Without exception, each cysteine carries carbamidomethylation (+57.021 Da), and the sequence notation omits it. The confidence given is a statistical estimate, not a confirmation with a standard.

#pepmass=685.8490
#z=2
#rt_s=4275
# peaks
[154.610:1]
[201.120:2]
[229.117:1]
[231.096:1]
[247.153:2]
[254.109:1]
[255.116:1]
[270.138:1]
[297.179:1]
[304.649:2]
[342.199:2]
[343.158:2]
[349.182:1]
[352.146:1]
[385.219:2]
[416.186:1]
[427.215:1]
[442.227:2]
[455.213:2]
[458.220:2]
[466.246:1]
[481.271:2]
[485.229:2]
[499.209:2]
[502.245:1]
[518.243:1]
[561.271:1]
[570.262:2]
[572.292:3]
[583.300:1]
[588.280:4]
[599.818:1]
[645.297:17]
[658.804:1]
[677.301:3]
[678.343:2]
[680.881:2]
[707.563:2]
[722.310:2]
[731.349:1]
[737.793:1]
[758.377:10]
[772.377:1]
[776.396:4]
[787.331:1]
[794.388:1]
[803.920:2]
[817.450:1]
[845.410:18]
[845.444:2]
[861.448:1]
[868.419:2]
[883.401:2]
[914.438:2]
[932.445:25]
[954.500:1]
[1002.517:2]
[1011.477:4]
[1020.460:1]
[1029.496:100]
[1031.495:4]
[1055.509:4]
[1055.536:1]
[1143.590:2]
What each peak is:
| m/z | ion |
|---|---|
| 588.280 | y4 |
| 645.297 | y5 |
| 758.377 | y6 |
| 845.410 | y7 |
| 932.445 | y8 |
| 1029.496 | y9 |
| 229.117 | b2 |
| 342.199 | b3 |
| 570.262 | y4-H2O |
| 914.438 | y8-H2O |
| 458.220 | y8-NH3^2 |
| 1011.477 | y9-H2O |
| 201.120 | a2 |
| 442.227 | PSSIG internal |
Putative peptide: DLLPSSIGSYYR (toss-up) or DLLPSSLGSYYR (toss-up)
The sequence fits with Ile and with Leu.

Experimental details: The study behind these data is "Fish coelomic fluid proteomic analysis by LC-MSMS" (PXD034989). The proteins were cleaved with trypsin. Instrument | timsTOF Pro.